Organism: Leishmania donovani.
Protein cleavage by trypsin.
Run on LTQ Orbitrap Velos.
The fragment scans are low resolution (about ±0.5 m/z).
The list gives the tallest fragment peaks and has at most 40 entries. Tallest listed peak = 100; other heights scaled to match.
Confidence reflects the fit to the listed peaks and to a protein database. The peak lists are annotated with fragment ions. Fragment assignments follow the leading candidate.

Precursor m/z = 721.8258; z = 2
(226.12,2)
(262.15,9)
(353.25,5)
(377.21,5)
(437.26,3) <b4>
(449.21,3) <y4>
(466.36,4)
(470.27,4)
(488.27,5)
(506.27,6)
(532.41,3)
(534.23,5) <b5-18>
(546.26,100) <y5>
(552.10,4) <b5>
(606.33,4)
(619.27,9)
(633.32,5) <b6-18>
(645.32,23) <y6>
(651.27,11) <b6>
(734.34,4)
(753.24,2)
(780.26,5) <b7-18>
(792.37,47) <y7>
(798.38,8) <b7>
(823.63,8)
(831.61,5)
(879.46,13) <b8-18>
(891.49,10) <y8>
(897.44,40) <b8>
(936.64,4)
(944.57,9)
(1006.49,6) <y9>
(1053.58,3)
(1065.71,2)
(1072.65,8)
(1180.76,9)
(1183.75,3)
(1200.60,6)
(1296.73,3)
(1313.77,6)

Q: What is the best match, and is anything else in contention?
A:
#1 YSDADVFVPC(+57.02)GGR: 99%